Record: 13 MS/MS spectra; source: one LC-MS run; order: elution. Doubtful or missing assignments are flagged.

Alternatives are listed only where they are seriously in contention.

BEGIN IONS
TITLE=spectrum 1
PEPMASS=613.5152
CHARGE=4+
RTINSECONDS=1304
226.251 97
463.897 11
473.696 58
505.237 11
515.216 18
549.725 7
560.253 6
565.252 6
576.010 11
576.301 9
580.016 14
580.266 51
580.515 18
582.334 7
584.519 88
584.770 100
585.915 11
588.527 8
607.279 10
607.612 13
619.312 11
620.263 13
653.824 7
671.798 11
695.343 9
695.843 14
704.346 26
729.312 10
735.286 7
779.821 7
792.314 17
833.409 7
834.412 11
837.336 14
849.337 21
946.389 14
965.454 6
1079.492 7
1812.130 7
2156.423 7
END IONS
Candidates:
1) KKNPNPEEVNSST[+79.9663]PGGDDSENR [70%]
2) KKNPNPEEVNSS[+79.9663]TPGGDDSENR [10%]
Ion assignments (top candidate): 505.24 y4, 620.26 y5 +D, 735.29 y6 +D, 792.31 y7 +G, 849.34 y8 +G, 946.39 y9 +P, 473.70 y9++, 582.33 b5, 619.31 b11++, 515.22 y10-H3PO4++, 653.82 b12-H2O++, 704.35 b13-H3PO4++

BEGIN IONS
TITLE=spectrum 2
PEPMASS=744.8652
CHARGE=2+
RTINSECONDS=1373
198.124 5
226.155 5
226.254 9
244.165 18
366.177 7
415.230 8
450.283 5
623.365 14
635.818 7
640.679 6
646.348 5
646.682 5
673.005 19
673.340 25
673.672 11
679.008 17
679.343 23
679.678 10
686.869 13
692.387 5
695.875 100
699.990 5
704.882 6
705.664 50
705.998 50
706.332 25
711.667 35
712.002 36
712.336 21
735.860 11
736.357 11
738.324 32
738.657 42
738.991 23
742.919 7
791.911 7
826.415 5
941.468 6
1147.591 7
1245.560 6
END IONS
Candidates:
1) KLAHT[+79.9663]LSQDGNPK [60%]
2) KLAHTLS[+79.9663]QDGNPK [30%]
Ion assignments (top candidate): 244.17 y2 +PK, 415.23 y4 +GN, 450.28 b4, 1245.56 b11, 226.16 y2-H2O, 941.47 b8-H2O, 1147.59 b11-H3PO4, 695.88 precursor-H3PO4++, 735.86 precursor-H2O++, 736.36 precursor-NH3++

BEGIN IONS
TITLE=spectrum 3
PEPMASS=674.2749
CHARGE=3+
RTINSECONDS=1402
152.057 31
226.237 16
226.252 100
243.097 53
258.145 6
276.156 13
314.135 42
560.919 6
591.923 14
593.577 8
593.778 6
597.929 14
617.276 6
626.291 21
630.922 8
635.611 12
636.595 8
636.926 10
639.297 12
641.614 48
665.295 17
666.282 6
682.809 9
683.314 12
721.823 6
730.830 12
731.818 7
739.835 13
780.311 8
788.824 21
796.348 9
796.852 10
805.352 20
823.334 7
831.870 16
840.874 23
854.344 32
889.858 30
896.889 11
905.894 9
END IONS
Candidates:
1) [+42.0106]-AEAMNSS[+79.9663]EKKDESSEEK [40%]
2) [+42.0106]-AEAMNSSEKKDES[+79.9663]SEEK [30%]
3) [+42.0106]-AEAMNSSEKKDESS[+79.9663]EEK [20%]
Ion assignments (top candidate): 276.16 y2 +EK, 823.33 y7, 788.82 y13++, 854.34 y14++ +M, 889.86 y15++ +A, 593.58 y15+++, 636.60 y16+++ +E, 243.10 b2 +[+42.0106]-AE, 314.14 b3 +A, 258.15 y2-H2O, 639.30 y11-H3PO4++, 682.81 y12-H3PO4++, 739.84 y13-H3PO4++, 780.31 y13-NH3++, 805.35 y14-H3PO4++, 840.87 y15-H3PO4++, 641.61 precursor-H3PO4+++, 636.93 y16+++ M+1, 683.31 y12-H3PO4++ M+1

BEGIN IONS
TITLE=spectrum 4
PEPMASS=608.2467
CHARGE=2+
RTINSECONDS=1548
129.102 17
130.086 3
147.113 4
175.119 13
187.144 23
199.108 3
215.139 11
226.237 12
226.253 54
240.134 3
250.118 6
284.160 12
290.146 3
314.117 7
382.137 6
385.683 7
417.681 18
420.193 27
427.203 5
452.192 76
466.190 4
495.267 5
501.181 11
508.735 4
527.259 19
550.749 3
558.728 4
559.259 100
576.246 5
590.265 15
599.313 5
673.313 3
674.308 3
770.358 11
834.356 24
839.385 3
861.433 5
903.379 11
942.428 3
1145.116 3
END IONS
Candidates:
1) TLS[+79.9663]PM[+15.9949]YHDR [99%]
Cleavages seen: 6 of 8
Residues whose order the peaks leave open: T1-L2, P4-M5
Ion assignments: 175.12 y1 +R, 290.15 y2 +D, 427.20 y3 +H, 590.27 y4 +Y, 834.36 y6 +PM[+15.9949], 417.68 y6++, 501.18 y7++ +S[+79.9663], 215.14 b2 +TL, 382.14 b3 +S[+79.9663], 770.36 y6-CH4SO, 385.68 y6-CH4SO++, 903.38 y7-H3PO4, 452.19 y7-H3PO4++, 508.74 y8-H3PO4++, 284.16 b3-H3PO4, 187.14 a2, 559.26 precursor-H3PO4++, 576.25 precursor-CH4SO++

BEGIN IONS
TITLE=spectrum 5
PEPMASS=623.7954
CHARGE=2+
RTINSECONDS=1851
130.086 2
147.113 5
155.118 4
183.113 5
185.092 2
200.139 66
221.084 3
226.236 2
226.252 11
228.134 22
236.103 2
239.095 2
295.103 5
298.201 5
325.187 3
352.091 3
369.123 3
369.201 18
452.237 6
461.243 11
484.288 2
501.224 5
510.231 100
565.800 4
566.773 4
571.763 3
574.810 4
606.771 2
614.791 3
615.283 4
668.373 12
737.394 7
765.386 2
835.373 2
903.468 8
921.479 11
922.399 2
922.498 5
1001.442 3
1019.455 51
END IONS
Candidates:
1) NLPSS[+79.9663]PSHSIK [98%]
Cleavages seen: 7 of 10
Residues whose order the peaks leave open: P6-S7, H8-I10
Ion assignments: 147.11 y1 +K, 484.29 y4 +HSI, 668.37 y6 +PS, 835.37 y7 +S[+79.9663], 922.40 y8 +S, 1019.46 y9 +P, 510.23 y9++, 566.77 y10++ +L, 228.13 b2 +NL, 325.19 b3 +P, 130.09 y1-NH3, 737.39 y7-H3PO4, 369.20 y7-H3PO4++, 921.48 y9-H3PO4, 1001.44 y9-H2O, 461.24 y9-H3PO4++, 501.22 y9-H2O++, 200.14 a2, 574.81 precursor-H3PO4++, 614.79 precursor-H2O++, 615.28 precursor-NH3++, 185.09 int(PS), 352.09 int(PSS[+79.9663])

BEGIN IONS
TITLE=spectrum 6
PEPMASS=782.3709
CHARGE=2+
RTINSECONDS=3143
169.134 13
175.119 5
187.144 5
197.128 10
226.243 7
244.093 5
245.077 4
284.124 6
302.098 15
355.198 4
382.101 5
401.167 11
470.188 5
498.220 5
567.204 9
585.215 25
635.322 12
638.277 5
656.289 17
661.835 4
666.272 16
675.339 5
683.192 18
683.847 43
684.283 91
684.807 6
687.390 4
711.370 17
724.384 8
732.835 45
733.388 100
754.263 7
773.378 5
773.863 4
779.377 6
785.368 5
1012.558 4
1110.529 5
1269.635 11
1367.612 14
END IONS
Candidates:
1) VPPC[+57.0215]PLDVSTS[+79.9663]RR [65%]
2) VPPC[+57.0215]PLDVS[+79.9663]TSRR [20%]
3) VPPC[+57.0215]PLDVST[+79.9663]SRR [10%]
Ion assignments (top candidate): 175.12 y1 +R, 498.22 y3 +S[+79.9663]R, 785.37 y6 +VST, 1110.53 y9 +PLD, 1367.61 y11 +PC[+57.0215], 732.84 y12++ +P, 197.13 b2 +VP, 779.38 b7, 687.39 y6-H3PO4, 1012.56 y9-H3PO4, 1269.64 y11-H3PO4, 635.32 y11-H3PO4++, 683.85 y12-H3PO4++, 169.13 a2, 733.39 precursor-H3PO4++, 773.86 precursor-NH3++

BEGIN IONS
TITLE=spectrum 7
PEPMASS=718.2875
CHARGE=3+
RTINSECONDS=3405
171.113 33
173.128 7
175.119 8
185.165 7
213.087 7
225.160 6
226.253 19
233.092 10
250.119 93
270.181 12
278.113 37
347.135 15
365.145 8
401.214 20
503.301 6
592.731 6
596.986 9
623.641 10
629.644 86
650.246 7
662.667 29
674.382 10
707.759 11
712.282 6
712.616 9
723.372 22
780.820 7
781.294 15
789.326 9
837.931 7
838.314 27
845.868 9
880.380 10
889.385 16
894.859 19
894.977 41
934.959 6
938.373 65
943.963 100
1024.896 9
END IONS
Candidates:
1) NYSLNFDDGGDGKDSS[+79.9663]PER [75%]
2) NYSLNFDDGGDGKDS[+79.9663]SPER [20%]
Ion assignments (top candidate): 175.12 y1 +R, 401.21 y3 +PE, 592.73 y11++, 650.25 y12++ +D, 707.76 y13++ +D, 781.29 y14++ +F, 838.31 y15++ +N, 894.86 y16++ +L, 938.37 y17++ +S, 278.11 b2 +NY, 365.15 b3 +S, 789.33 y15-H3PO4++, 845.87 y16-H3PO4++, 889.39 y17-H3PO4++, 347.14 b3-H2O, 250.12 a2, 712.28 precursor-H2O+++, 712.62 precursor-NH3+++

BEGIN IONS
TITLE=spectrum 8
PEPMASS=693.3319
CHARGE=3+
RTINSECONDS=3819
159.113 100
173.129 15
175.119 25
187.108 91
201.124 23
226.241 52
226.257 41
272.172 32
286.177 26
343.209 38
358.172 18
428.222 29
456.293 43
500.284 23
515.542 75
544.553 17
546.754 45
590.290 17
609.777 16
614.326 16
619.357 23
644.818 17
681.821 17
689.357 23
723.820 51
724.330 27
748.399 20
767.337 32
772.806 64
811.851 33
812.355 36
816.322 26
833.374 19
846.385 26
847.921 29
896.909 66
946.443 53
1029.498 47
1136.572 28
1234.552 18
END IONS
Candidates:
1) SVVTEEAKPNS[+79.9663]IENPIDR [90%]
Cleavages seen: 8 of 17
Residues whose order the peaks leave open: S1-V2, E5-A7, P9-E13, P15-D17
Ion assignments: 175.12 y1 +R, 500.28 y4 +PID, 614.33 y5 +N, 1234.55 y10, 681.82 y11++ +K, 846.39 y14++ +EEA, 896.91 y15++ +T, 946.44 y16++ +V, 187.11 b2 +SV, 286.18 b3 +V, 1136.57 y10-H3PO4, 847.92 y15-H3PO4++, 159.11 a2, 173.13 int(VT-CO), 201.12 int(VT)

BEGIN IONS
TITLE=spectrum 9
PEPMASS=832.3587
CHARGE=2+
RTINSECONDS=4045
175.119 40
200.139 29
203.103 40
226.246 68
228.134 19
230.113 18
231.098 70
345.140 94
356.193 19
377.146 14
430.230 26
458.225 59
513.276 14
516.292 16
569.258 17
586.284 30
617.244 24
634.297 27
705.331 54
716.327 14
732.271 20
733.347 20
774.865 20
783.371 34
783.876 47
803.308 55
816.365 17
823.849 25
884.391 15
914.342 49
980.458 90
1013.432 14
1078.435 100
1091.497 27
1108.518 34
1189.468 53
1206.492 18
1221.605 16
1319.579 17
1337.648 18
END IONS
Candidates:
1) TENLQFQADS[+79.9663]FQR [99%]
Cleavages seen: 9 of 12
Residues whose order the peaks leave open: T1-E2, S10-Q12
Ion assignments: 175.12 y1 +R, 617.24 y4 +S[+79.9663]FQ, 732.27 y5 +D, 803.31 y6 +A, 1078.44 y8 +FQ, 1206.49 y9 +Q, 1319.58 y10 +L, 231.10 b2 +TE, 345.14 b3 +N, 458.23 b4 +L, 586.28 b5 +Q, 733.35 b6 +F, 634.30 y5-H3PO4, 705.33 y6-H3PO4, 914.34 y7-NH3, 980.46 y8-H3PO4, 1108.52 y9-H3PO4, 1189.47 y9-NH3, 1221.61 y10-H3PO4, 569.26 b5-NH3, 716.33 b6-NH3, 203.10 a2, 430.23 a4, 783.37 precursor-H3PO4++, 823.85 precursor-NH3++, 200.14 int(NL-CO), 228.13 int(NL), 356.19 int(NLQ), 783.88 precursor-H3PO4++ M+1

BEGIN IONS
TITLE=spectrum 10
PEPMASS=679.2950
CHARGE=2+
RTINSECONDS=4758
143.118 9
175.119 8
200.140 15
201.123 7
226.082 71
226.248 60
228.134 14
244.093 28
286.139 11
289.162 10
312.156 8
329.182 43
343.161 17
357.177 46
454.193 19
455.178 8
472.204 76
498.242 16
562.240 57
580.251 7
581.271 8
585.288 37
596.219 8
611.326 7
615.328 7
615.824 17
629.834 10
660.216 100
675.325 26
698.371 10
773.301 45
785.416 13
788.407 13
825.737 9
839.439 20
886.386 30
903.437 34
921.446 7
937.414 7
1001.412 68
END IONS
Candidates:
1) [+42.0106]-SNIDLIGM[+15.9949]S[+79.9663]NR [99%]
Cleavages seen: 7 of 10
Residues whose order the peaks leave open: S1-N2, G7-S9
Ion assignments: 175.12 y1 +R, 289.16 y2 +N, 660.22 y5 +GM[+15.9949]S[+79.9663], 773.30 y6 +I, 886.39 y7 +L, 1001.41 y8 +D, 244.09 b2 +[+42.0106]-SN, 357.18 b3 +I, 472.20 b4 +D, 585.29 b5 +L, 698.37 b6 +I, 562.24 y5-H3PO4, 596.22 y5-CH4SO, 675.33 y6-H3PO4, 788.41 y7-H3PO4, 903.44 y8-H3PO4, 937.41 y8-CH4SO, 226.08 b2-H2O, 454.19 b4-H2O, 455.18 b4-NH3, 329.18 a3, 200.14 int(NI-CO), 228.13 int(NI), 343.16 int(NID)

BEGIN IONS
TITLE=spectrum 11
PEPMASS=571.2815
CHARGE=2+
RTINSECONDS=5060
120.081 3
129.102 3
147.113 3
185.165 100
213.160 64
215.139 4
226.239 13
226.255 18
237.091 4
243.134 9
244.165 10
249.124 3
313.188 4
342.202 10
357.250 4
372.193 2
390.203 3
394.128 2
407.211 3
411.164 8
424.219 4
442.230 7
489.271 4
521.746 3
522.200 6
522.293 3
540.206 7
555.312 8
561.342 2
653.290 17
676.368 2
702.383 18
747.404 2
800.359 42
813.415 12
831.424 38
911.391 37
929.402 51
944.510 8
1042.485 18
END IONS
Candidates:
1) VLEFLES[+79.9663]PK [99%]
Cleavages seen: 8 of 8
Residues whose order the peaks leave open: none
Ion assignments: 147.11 y1 +K, 244.17 y2 +P, 411.16 y3 +S[+79.9663], 540.21 y4 +E, 653.29 y5 +L, 800.36 y6 +F, 929.40 y7 +E, 1042.49 y8 +L, 521.75 y8++, 213.16 b2 +VL, 342.20 b3 +E, 489.27 b4 +F, 129.10 y1-H2O, 313.19 y3-H3PO4, 442.23 y4-H3PO4, 522.20 y4-H2O, 555.31 y5-H3PO4, 702.38 y6-H3PO4, 831.42 y7-H3PO4, 911.39 y7-H2O, 944.51 y8-H3PO4, 185.17 a2, 522.29 precursor-H3PO4++, 215.14 int(LE-CO), 243.13 int(LE), 372.19 int(LEF-H2O), 390.20 int(LEF), 120.08 immonium F

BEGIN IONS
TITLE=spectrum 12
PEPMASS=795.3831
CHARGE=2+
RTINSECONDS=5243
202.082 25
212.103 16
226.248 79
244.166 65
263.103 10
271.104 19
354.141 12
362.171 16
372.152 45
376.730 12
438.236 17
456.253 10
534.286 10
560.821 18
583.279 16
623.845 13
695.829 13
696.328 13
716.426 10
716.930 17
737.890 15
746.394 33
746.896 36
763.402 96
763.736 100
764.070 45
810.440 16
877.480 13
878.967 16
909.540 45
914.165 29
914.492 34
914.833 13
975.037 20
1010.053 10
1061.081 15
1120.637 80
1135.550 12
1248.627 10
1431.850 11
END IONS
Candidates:
1) SNS[+79.9663]TPNPNLDLLPK [45%]
2) SNST[+79.9663]PNPNLDLLPK [30%]
3) S[+79.9663]NSTPNPNLDLLPK [15%]
Ion assignments (top candidate): 244.17 y2 +PK, 909.54 y8, 1120.64 y10 +PN, 560.82 y10++, 202.08 b2 +SN, 271.10 b3-H3PO4, 372.15 b4-H3PO4, 1248.63 b12-H3PO4, 746.39 precursor-H3PO4++, 746.90 precursor-H3PO4++ M+1

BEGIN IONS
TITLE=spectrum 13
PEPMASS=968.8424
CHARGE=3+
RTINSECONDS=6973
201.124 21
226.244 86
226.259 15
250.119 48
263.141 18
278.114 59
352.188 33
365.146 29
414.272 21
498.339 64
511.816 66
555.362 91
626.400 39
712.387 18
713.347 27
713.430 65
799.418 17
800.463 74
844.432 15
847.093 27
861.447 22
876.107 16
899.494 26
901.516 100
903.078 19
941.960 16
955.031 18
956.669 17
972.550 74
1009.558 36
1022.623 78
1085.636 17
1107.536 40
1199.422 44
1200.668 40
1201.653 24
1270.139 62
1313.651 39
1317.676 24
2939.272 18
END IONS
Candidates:
1) LVTESSLS[+79.9663]PLPLSQTADLATSSAGPLLR [40%]
2) LVTES[+79.9663]SLSPLPLSQTADLATSSAGPLLR [20%]
3) LVTESS[+79.9663]LSPLPLSQTADLATSSAGPLLR [20%]
4) LVT[+79.9663]ESSLSPLPLSQTADLATSSAGPLLR [10%]
Ion assignments (top candidate): 498.34 y4, 555.36 y5 +G, 626.40 y6 +A, 713.43 y7 +S, 800.46 y8 +S, 901.52 y9 +T, 972.55 y10 +A, 1085.64 y11 +L, 1200.67 y12 +D, 899.49 y18++, 1107.54 b10, 1317.68 b12 +PL, 712.39 b7-H2O, 799.42 b8-H3PO4, 1009.56 b10-H3PO4, 201.12 int(VT)

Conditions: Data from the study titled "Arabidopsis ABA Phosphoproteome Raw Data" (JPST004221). Sample species: Arabidopsis thaliana. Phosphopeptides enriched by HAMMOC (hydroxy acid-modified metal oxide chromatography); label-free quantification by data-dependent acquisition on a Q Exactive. Experimental condition: strain: Col-0; genotype: wild type; material: root; treatment: abscisic acid (ABA); dose: 50 µM; time: 0 min; extract: phosphopeptide enrichment (HAMMOC). Digestion enzyme: trypsin. The peptide ions were fragmented by HCD; the mass spectrometer was Q Exactive.